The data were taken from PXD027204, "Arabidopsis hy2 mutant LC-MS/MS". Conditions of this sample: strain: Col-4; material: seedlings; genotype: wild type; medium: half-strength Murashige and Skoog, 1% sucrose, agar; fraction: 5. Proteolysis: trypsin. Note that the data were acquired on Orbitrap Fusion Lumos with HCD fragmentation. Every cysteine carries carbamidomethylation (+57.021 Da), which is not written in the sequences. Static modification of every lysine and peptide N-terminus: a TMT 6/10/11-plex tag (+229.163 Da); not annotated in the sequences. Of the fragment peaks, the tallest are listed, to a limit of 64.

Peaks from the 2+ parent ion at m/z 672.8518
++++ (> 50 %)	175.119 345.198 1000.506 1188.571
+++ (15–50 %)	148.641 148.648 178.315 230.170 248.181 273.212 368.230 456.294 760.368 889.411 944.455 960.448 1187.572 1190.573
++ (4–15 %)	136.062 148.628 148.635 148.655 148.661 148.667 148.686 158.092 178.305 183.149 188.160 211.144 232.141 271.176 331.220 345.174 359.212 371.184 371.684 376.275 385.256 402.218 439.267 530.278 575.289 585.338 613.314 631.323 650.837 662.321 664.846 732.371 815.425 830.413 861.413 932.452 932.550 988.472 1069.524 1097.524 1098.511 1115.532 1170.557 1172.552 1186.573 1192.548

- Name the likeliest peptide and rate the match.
  N(deam)GQTEEAPLR, probability 99%

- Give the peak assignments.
  1000.506 (y9); 345.198 (b1); 175.119 (y1); 230.170 (tag ion); 456.294 (y4); 368.230 (y3-NH3); 889.411 (b6); 960.448 (b7); 760.368 (b5); 585.338 (y5); 385.256 (y3); 211.144 (internal PL); 439.267 (y4-NH3); 183.149 (internal PL-CO); 530.278 (b3); 932.452 (a7); 613.314 (b4-H2O); 861.413 (a6); 271.176 (y2-NH3); 631.323 (b4); 158.092 (y1-NH3); 402.218 (b2); 732.371 (a5); 815.425 (y7)

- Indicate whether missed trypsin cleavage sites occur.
  No, none.